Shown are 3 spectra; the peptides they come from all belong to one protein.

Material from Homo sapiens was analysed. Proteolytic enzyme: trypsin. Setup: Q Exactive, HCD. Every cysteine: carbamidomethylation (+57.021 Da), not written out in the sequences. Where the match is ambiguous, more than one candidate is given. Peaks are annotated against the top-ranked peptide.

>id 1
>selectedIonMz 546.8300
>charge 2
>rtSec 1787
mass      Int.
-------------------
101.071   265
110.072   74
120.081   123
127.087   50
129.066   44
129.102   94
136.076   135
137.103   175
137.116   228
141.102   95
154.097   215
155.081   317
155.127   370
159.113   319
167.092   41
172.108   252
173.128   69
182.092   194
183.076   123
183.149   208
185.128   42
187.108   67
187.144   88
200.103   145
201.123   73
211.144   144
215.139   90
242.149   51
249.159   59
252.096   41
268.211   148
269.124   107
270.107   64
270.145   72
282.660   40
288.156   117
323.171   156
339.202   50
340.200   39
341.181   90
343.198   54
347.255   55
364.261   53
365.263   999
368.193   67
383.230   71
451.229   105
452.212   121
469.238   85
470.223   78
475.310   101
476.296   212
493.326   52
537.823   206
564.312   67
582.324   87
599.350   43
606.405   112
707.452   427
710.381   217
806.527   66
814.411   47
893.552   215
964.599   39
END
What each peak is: a1 (101.071) | y1-H2O (137.116) | y1 (155.127) | int. SV-CO (159.113) | a2 (172.108) | int. VT-CO (173.128) | b2-H2O (182.092) | b2-NH3 (183.076) | int. PL-CO (183.149) | int. SV (187.108) | int. TL-CO (187.144) | b2 (200.103) | int. VT (201.123) | int. PL (211.144) | int. TL (215.139) | int. LQ (242.149) | y2 (268.211) | b3-H2O (269.124) | b3-NH3 (270.107) | int. SVT-H2O (270.145) | int. SVT (288.156) | int. LQP (339.202) | int. TLQ (343.198) | y3-H2O (347.255) | y3 (365.263) | b4-H2O (368.193) | b5-H2O (469.238) | b5-NH3 (470.223) | y4-H2O (475.310) | y4-NH3 (476.296) | y4 (493.326) | precursor-H2O 2+ (537.823) | b6-H2O (582.324) | y5 (606.405) | y6 (707.452) | b7-H2O (710.381) | y7 (806.527) | y8 (893.552) | y9 (964.599)
Shortlist:
1) QASVTLQPLK(+8.01)	firm, 99%

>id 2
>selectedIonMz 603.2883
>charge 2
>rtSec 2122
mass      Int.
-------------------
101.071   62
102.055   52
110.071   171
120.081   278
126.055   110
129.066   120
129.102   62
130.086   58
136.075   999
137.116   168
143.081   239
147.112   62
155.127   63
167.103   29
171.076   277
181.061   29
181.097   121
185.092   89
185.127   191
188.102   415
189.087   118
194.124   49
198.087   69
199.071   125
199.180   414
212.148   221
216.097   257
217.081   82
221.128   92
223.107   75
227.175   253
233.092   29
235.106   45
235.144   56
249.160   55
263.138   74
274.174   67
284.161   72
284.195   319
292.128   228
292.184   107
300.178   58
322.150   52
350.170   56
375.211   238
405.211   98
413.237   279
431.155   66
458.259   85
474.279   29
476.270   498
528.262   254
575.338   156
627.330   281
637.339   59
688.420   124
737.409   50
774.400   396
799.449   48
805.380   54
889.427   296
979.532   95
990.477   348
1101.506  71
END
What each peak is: E immonium (102.055) | F immonium (120.081) | y1 (185.127) | a2 (188.102) | b2-H2O (198.087) | b2-NH3 (199.071) | b2 (216.097) | y2 (284.195) | y3 (413.237) | y4 (528.262) | y5 (627.330) | y6 (774.400) | y7 (889.427) | y8 (990.477)
Shortlist:
1) NTTDFVDEVR(+10.01)	firm, 99%

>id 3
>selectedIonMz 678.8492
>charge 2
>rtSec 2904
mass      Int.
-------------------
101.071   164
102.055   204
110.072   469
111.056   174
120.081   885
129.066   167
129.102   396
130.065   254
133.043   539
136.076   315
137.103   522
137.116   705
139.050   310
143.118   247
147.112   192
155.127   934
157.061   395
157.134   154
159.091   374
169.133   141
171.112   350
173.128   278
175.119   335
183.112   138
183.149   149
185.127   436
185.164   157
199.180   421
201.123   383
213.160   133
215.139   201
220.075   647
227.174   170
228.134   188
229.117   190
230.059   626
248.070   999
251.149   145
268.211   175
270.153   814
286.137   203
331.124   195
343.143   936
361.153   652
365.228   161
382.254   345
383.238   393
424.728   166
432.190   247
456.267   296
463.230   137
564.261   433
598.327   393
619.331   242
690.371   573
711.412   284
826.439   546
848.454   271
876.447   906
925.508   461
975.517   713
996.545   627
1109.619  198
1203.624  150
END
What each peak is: E immonium (102.055) | a1 (133.043) | y1-H2O (137.116) | y1 (155.127) | a2 (220.075) | b2-H2O (230.059) | b2 (248.070) | y2 (268.211) | int. AVD (286.137) | int. SEN (331.124) | b3-H2O (343.143) | b3 (361.153) | y3-NH3 (365.228) | y3 (382.254) | b4 (432.190) | y5 (598.327) | y6 (711.412) | y7 (826.439) | y8 (925.508) | y9 (996.545) | y10 (1109.619)
Shortlist:
1) CSIAVDISENLK(+8.01)	firm, 99%

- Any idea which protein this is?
  Ribonuclease P protein subunit p38 (RPP38, P78345).

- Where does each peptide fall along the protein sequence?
  CSIAVDISENLK (80-91), NTTDFVDEVR (185-194), QASVTLQPLK (251-260).

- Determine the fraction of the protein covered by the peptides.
  Covered residues: 32/283 (11%).